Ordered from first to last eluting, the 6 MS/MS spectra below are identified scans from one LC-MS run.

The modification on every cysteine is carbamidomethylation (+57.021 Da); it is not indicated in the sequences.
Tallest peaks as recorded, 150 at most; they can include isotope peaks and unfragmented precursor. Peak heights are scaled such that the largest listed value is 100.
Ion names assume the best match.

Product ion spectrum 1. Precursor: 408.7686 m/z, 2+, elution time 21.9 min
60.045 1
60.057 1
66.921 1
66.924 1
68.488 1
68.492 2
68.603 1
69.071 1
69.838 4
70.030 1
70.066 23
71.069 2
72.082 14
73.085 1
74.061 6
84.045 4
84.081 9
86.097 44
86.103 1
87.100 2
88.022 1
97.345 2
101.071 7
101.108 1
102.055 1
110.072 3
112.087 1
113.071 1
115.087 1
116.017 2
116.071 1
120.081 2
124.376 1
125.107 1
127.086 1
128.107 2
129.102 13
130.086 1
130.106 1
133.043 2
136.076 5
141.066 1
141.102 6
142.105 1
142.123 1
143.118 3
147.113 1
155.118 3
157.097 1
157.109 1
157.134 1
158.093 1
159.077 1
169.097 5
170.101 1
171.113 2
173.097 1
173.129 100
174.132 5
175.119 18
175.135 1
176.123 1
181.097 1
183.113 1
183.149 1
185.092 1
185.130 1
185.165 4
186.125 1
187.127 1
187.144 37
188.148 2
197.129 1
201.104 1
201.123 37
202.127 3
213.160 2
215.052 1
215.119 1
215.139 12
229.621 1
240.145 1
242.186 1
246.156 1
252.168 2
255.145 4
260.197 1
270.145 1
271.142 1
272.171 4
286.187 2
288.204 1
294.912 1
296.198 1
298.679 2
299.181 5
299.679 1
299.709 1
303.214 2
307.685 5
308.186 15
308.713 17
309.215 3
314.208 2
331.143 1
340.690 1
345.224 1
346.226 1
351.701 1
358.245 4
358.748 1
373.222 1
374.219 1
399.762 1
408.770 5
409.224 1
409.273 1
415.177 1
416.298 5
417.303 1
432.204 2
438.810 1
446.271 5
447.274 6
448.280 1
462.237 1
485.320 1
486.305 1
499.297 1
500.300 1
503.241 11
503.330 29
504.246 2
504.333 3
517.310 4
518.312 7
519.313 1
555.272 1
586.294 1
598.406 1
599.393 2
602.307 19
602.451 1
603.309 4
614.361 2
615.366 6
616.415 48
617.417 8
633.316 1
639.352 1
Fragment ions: 175.119 y1; 303.214 y2; 416.298 y3; 503.330 y4; 252.168 y4^2+; 616.415 y5; 308.713 y5^2+; 358.245 y6^2+; 201.123 b2; 314.208 b3; 157.109 y1-H2O; 158.093 y1-NH3; 286.187 y2-NH3; 485.320 y4-H2O; 486.305 y4-NH3; 598.406 y5-H2O; 599.393 y5-NH3; 299.709 y5-H2O^2+; 183.113 b2-H2O; 296.198 b3-H2O; 74.061 a1; 173.129 a2; 399.762 p-H2O^2+; 408.770 p^2+; 185.165 int. VI-CO; 213.160 int. VI; 242.186 int. IK; 60.045 S immonium; 72.082 V immonium; 84.081 K-NH3 immonium; 86.097 L/I immonium; 101.108 K immonium; 112.087 R-NH3 immonium; 73.085 V immonium M+1; 87.100 L/I immonium M+1; 174.132 a2 M+1; 175.135 a2 M+2; 176.123 y1 M+1; 202.127 b2 M+1; 309.215 y5^2+ M+1; 358.748 y6^2+ M+1; 409.273 p^2+ M+1; 417.303 y3 M+1; 504.333 y4 M+1; 617.417 y5 M+1
Candidate: TVISIKR
ID confidence: 0.99
Next best: none close
Another precursor seems to contribute: LSPATVAR, charge 2, m/z 407.74; its peaks: 246.156 y2; 345.224 y3; 446.271 y4; 517.310 y5; 614.361 y6

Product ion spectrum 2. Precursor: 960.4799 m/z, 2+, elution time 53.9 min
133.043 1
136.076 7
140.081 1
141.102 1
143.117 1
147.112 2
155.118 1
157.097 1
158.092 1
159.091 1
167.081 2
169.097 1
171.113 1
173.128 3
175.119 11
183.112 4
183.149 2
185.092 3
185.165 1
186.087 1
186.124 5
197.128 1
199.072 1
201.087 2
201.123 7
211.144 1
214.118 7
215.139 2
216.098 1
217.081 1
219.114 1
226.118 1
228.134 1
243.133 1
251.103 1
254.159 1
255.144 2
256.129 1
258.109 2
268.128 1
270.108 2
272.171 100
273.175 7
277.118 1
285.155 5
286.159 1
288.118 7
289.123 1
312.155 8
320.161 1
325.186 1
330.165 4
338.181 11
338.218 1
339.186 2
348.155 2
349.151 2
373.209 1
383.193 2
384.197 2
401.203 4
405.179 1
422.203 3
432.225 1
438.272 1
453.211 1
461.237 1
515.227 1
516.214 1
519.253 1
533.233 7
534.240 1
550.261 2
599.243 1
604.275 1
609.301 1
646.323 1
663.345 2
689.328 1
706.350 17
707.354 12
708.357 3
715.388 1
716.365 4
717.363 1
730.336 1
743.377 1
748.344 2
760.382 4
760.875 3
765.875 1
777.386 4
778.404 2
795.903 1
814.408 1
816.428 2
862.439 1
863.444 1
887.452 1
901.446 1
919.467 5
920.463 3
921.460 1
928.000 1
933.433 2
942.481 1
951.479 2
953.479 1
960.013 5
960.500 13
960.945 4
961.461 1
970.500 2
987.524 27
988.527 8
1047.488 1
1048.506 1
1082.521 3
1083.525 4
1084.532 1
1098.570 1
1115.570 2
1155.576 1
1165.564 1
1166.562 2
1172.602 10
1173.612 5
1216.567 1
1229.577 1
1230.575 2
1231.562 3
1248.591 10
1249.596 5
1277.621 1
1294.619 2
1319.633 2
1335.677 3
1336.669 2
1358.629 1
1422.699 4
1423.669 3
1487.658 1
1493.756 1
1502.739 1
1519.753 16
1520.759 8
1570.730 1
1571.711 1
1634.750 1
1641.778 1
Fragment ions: 175.119 y1; 272.171 y2; 550.261 y4; 663.345 y5; 777.386 y6; 987.524 y8; 1172.602 y10; 1335.677 y11; 1422.699 y12; 1519.753 y13; 760.382 y13^2+; 795.903 y14^2+; 201.123 b2; 330.165 b3; 401.203 b4; 748.344 b7; 933.433 b9; 158.092 y1-NH3; 254.159 y2-H2O; 255.144 y2-NH3; 533.233 y4-NH3; 646.323 y5-NH3; 970.500 y8-NH3; 1155.576 y10-NH3; 183.112 b2-H2O; 312.155 b3-H2O; 383.193 b4-H2O; 730.336 b7-H2O; 173.128 a2; 373.209 a4; 951.479 p-H2O^2+; 141.102 int. AP-CO; 157.097 int. PS-CO; 167.081 int. PS-H2O; 169.097 int. AP; 183.149 int. PI-CO; 185.092 int. PS; 186.087 int. GQ; 199.072 int. SE-H2O; 201.087 int. EA; 211.144 int. PI; 217.081 int. SE; 226.118 int. QP; 228.134 int. IN; 251.103 int. SY; 256.129 int. APS; 270.108 int. SEA-H2O; 288.118 int. SEA; 325.186 int. PIN; 348.155 int. PSY; 349.151 int. YGQ; 405.179 int. PSYG; 438.272 int. PINL; 136.076 Y immonium; 273.175 y2 M+1; 289.123 int. SEA M+1; 534.240 y4-NH3 M+1; 988.527 y8 M+1; 1173.612 y10 M+1; 1336.669 y11 M+1; 1520.759 y13 M+1
Candidate: LSEAPSYGQPINLYDPR
ID confidence: 0.99
Next best: none close

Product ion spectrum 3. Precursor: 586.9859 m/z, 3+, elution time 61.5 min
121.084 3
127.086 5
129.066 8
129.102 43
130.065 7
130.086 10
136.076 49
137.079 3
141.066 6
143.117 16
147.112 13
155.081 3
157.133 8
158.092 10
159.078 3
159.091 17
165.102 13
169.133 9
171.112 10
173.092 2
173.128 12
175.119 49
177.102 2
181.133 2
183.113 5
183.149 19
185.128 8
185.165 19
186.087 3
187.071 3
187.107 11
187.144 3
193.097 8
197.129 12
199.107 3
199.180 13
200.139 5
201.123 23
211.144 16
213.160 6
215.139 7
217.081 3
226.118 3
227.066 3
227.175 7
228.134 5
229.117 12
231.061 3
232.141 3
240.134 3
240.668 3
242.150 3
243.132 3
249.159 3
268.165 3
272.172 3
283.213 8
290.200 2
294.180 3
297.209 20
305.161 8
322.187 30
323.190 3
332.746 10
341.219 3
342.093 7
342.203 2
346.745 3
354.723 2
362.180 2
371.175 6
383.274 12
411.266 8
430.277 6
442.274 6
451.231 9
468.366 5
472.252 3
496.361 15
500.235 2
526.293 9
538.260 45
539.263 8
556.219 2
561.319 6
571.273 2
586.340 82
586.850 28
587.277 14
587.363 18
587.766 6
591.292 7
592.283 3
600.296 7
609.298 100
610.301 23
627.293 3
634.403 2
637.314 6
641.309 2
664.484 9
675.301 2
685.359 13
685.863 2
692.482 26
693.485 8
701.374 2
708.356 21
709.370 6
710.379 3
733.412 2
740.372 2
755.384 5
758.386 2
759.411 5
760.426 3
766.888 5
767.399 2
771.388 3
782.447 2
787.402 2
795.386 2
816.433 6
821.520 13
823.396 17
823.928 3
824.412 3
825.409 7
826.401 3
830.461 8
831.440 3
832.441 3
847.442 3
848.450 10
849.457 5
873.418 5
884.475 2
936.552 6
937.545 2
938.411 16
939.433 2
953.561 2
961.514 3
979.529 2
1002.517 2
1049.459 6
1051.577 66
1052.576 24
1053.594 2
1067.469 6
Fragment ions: 175.119 y1; 322.187 y2; 451.231 y3; 226.118 y3^2+; 538.260 y4; 609.298 y5; 823.396 y7; 938.411 y8; 1067.469 y9; 766.888 y13^2+; 227.175 b2; 383.274 b3; 496.361 b4; 297.209 b5^2+; 692.482 b6; 346.745 b6^2+; 821.520 b7; 411.266 b7^2+; 936.552 b8; 1051.577 b9; 526.293 b9^2+; 158.092 y1-NH3; 305.161 y2-NH3; 591.292 y5-H2O; 1049.459 y9-H2O; 199.180 a2; 468.366 a4; 664.484 a6; 141.066 int. AS-H2O; 143.117 int. VA-CO; 159.078 int. AS; 169.133 int. PV-CO; 171.112 int. VA; 183.149 int. LP-CO; 197.129 int. PV; 201.123 int. VE-CO; 211.144 int. LP; 217.081 int. SE; 229.117 int. VE; 231.061 int. DD; 323.190 y2 M+1; 539.263 y4 M+1; 610.301 y5 M+1; 693.485 b6 M+1; 1052.576 b9 M+1
Candidate: LLRLPVEDDVASEFR
ID confidence: 0.99
Next best: none close

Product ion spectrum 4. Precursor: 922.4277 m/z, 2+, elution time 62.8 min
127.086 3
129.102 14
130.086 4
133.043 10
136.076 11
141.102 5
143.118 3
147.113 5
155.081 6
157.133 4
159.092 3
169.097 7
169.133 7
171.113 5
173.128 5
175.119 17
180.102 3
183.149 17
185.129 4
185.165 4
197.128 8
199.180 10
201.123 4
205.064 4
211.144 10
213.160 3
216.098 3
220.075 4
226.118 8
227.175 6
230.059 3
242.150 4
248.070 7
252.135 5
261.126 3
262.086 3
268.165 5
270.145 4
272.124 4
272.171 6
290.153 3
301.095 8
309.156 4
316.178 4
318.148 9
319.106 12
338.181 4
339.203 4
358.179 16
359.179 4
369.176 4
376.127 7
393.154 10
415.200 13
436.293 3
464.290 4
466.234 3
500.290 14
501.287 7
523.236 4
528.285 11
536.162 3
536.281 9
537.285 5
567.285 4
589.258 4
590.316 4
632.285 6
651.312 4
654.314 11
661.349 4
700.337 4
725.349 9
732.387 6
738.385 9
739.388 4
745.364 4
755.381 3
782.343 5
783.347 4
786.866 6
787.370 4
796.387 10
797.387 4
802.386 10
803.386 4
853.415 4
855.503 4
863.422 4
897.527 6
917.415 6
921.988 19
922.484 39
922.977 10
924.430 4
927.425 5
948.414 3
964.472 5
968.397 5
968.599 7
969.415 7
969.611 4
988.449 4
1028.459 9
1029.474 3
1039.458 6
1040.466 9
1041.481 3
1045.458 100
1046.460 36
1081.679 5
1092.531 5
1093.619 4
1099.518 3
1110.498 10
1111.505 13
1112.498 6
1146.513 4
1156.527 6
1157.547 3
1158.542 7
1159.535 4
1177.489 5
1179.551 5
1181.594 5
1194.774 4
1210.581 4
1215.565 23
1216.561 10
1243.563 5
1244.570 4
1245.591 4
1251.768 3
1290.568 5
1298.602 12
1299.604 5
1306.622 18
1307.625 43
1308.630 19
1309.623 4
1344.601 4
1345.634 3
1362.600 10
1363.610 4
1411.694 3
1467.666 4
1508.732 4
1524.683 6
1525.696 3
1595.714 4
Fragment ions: 175.119 y1; 338.181 y2; 632.285 y4; 948.414 y7; 1045.458 y8; 523.236 y8^2+; 1158.542 y9; 1215.565 y10; 1362.600 y11; 786.866 y13^2+; 272.124 b3; 369.176 b4; 1298.602 y11-CH4SO; 1508.732 y13-CH4SO; 268.165 int. GLP; 318.148 int. IM[Oxidation]G; 358.179 int. PIM[Oxidation]; 415.200 int. PIM[Oxidation]G; 528.285 int. PIM[Oxidation]GL; 133.043 C(cam) immonium; 136.076 Y immonium; 359.179 int. PIM[Oxidation] M+1; 787.370 y13^2+ M+1; 1046.460 y8 M+1; 1216.561 y10 M+1; 1299.604 y11-CH4SO M+1; 1363.610 y11 M+1
Candidate: GDVPIM[Oxidation]GLPGCVMYYR
ID confidence: 0.99
Next best: none close

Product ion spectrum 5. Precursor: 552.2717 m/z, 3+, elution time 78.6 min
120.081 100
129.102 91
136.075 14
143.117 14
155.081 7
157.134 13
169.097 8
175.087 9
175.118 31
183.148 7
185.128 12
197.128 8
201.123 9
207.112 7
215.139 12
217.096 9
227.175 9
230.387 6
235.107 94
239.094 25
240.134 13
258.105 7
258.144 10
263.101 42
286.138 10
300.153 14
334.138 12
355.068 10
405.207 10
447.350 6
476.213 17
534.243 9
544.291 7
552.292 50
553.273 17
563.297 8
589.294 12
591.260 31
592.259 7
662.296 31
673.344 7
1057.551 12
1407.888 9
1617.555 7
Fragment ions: 534.243 y4; 591.260 y5; 662.296 y6; 263.101 b2; 334.138 b3; 476.213 b5; 589.294 b6; 235.107 a2; 157.134 int. AL-CO; 185.128 int. AL; 240.134 int. EK-H2O; 258.105 int. AGE; 258.144 int. EK; 120.081 F immonium; 592.259 y5 M+1
Candidate: DFAAALFSGLAGEKEE
ID confidence: 0.90
Next best: none close

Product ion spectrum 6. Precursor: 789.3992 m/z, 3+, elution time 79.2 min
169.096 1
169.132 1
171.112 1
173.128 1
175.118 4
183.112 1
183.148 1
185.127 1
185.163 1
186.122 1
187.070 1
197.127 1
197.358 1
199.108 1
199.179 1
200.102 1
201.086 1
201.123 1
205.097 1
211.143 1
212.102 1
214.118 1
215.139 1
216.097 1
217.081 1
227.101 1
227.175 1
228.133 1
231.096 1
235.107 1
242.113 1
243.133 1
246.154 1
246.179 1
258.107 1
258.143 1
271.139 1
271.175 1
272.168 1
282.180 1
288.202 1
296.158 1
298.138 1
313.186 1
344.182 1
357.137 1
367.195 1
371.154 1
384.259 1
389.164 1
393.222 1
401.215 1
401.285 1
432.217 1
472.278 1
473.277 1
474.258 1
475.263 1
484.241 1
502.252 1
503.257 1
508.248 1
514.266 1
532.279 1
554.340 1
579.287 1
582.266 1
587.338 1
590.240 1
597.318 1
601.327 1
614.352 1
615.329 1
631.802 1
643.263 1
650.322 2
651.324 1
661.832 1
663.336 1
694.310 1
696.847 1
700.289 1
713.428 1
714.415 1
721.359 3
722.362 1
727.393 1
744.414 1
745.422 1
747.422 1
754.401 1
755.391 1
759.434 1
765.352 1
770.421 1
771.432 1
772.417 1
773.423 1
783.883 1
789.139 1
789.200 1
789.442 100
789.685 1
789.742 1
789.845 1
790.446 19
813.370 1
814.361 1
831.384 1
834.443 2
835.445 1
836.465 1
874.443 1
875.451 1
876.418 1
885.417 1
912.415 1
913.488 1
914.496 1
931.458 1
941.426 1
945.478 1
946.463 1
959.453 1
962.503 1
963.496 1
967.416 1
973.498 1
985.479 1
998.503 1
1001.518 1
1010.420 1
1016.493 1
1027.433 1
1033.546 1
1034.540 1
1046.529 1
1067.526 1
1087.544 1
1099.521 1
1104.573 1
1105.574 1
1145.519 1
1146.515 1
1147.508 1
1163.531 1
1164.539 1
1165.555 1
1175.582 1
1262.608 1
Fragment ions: 175.118 y1; 246.154 y2; 393.222 y3; 508.248 y4; 579.287 y5; 650.322 y6; 721.359 y7; 834.443 y8; 962.503 y9; 1033.546 y10; 1104.573 y11; 590.240 b6; 831.384 b9; 959.453 b11; 1163.531 b13; 1262.608 b14; 945.478 y9-NH3; 1087.544 y11-NH3; 357.137 b4-H2O; 643.263 b7-H2O; 700.289 b8-H2O; 813.370 b9-H2O; 814.361 b9-NH3; 941.426 b11-H2O; 1145.519 b13-H2O; 171.112 int. GI; 185.127 int. IA; 187.070 int. AD; 200.102 int. AQ; 205.097 int. GF; 214.118 int. AAA; 216.097 int. NT; 228.133 int. GVA; 231.096 int. TE; 258.107 int. AAD; 271.139 int. AAQ; 313.186 int. AQL; 651.324 y6 M+1; 722.362 y7 M+1; 835.445 y8 M+1; 1034.540 y10 M+1; 1105.574 y11 M+1; 1146.515 b13-H2O M+1; 1164.539 b13 M+1
Candidate: SGTENTAGIAGFGVAAQLAAADFAR
ID confidence: 0.99
Next best: none close

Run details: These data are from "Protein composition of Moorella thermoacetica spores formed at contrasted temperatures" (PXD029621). The sample originates from Moorella thermoacetica ATCC 39073. The study asks how sporulation temperature affects the structure and protein composition of Moorella thermoacetica spores. Spores were produced at the optimal (55 °C) or low-limit (45 °C) temperature, and total spore protein extracts were compared by label-free shotgun proteomics on three biological replicates per temperature. Experimental condition: strain: ATCC 39073; material: spores; treatment: sporulation at 55 °C; medium: meat liver agar; extract: total spore protein extract. The digestion used trypsin. Instrument: Exactive Plus; fragmentation: HCD.